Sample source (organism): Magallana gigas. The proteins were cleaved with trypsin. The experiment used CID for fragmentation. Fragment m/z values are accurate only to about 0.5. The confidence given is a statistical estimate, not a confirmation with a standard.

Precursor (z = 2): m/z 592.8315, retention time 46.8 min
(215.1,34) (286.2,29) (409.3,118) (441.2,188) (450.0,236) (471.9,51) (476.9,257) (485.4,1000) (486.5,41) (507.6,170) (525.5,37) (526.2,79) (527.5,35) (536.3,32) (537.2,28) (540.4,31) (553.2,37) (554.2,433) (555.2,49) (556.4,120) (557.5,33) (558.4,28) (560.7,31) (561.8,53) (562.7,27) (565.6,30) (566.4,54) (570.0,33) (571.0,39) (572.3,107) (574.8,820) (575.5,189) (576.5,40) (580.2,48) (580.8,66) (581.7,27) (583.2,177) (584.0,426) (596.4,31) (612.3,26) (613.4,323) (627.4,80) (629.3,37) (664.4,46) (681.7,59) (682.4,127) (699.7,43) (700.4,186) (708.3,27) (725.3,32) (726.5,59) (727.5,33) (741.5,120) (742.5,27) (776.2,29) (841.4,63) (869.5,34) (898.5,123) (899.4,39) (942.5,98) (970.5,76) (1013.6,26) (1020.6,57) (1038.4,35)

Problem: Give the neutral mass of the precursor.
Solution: With 1.00728 as the proton mass, (m/z − 1.00728) × 2 = 1183.648 Da.

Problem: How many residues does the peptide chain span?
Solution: A total of 10 residues.

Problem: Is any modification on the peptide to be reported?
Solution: No reportable modification.

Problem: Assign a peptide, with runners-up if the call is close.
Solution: ELTDLQPQLK
Match confidence: 0.99
Close rivals: none

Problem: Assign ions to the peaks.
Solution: 215.1 a2 | 441.2 b4-H2O | 485.4 y4 | 486.5 y4 M+1 | 572.3 b5 | 584.0 precursor-H2O^2 | 596.4 y5-NH3 | 613.4 y5 | 682.4 b6-H2O | 700.4 b6 | 726.5 y6 | 727.5 y6 M+1 | 942.5 y8 | 1020.6 b9-H2O